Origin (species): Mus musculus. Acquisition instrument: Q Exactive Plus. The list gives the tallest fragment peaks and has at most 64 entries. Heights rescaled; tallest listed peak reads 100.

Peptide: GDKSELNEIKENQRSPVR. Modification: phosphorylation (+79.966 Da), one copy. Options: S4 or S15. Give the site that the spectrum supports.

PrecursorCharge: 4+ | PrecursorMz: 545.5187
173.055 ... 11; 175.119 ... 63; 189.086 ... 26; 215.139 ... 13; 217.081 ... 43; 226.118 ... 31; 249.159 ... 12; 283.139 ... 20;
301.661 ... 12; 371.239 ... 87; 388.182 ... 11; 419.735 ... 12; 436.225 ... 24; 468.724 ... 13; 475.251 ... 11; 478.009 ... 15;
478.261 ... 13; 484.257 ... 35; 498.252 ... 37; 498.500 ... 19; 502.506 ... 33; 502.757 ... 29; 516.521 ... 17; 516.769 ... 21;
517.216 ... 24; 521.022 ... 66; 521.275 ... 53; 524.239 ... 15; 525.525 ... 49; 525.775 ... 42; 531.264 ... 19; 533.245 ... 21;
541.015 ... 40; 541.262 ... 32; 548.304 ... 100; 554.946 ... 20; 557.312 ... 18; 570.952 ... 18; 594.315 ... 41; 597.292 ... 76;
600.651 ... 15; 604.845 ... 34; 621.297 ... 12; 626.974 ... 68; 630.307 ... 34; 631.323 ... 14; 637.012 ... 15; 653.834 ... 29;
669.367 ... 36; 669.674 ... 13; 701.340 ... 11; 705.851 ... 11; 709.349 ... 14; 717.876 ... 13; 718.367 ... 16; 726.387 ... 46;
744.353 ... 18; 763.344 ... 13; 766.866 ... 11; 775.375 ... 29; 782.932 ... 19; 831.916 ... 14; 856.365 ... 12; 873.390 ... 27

A modification at S15 accounts for y9²⁺ at 597.292, b6 at 630.307 and y10²⁺ at 653.834, whereas one at S4 does not. Site = S15; peptide = GDKSELNEIKENQRS(+79.97)PVR.

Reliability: almost certain
Labelled peaks:
173.06	b2
175.12	y1
189.09	int SE-CO
217.08	int SE
283.14	b3-H2O
371.24	y3
388.18	b4
419.74	y7-H3PO4²⁺
436.23	y10³⁺
468.72	y7²⁺
484.26	y8-H3PO4²⁺
502.51	y16⁴⁺
502.76	y16⁴⁺ isotope
521.02	precursor-H3PO4⁴⁺
521.28	precursor-H3PO4⁴⁺ isotope
524.24	y8-H2O²⁺
531.26	y17⁴⁺
533.25	y8²⁺
541.02	precursor-H2O⁴⁺
541.26	precursor-NH3⁴⁺
548.30	y9-H3PO4²⁺
554.95	y13³⁺
597.29	y9²⁺
604.85	y10-H3PO4²⁺
626.97	y15³⁺
630.31	b6
653.83	y10²⁺
669.37	y11-H3PO4²⁺
669.67	y16³⁺
709.35	y11-H2O²⁺
726.39	y12-H3PO4²⁺
744.35	b7
766.87	y12-NH3²⁺
775.38	y12²⁺
782.93	y13-H3PO4²⁺
831.92	y13²⁺
856.37	b8-NH3
873.39	b8